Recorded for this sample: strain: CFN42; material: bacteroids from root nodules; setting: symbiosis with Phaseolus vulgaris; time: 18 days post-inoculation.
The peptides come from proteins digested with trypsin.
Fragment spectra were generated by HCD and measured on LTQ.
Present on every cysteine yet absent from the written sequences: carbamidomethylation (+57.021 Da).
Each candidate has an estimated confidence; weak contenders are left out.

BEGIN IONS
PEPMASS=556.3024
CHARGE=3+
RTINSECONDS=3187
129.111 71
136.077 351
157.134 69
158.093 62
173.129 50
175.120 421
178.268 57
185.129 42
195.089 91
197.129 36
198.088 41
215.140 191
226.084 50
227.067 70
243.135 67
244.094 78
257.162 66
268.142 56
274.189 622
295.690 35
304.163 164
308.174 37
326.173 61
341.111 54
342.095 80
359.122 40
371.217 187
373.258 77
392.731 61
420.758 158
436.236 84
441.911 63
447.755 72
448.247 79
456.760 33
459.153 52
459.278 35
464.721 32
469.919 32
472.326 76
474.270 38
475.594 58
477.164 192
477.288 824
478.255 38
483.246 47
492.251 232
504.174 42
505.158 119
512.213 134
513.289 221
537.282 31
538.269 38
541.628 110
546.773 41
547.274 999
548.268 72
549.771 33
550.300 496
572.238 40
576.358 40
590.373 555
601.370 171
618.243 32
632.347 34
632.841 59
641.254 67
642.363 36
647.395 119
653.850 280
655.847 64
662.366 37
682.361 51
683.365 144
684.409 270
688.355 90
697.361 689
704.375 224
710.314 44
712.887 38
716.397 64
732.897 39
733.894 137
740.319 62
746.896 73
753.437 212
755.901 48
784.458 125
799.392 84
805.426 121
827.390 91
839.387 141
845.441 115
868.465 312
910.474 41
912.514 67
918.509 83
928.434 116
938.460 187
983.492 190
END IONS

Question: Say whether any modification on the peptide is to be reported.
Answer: None.

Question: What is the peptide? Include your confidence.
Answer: EITPDRDRPIAEVR, 99%

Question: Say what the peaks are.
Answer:
158.093	y1-NH3
175.120	y1
215.140	a2
243.135	b2
257.162	y2-NH3
274.189	y2
326.173	b3-H2O
420.758	y7++
441.911	y11+++
474.270	y4
475.594	y12+++
483.246	b8-H2O++
492.251	b8++
513.289	y13+++
550.300	precursor-H2O+++
632.841	b11++
653.850	y11-NH3++
662.366	y11++
684.409	y6
688.355	b12-H2O++
697.361	b12++
704.375	y12-NH3++
712.887	y12++
746.896	b13++
827.390	b7
983.492	b8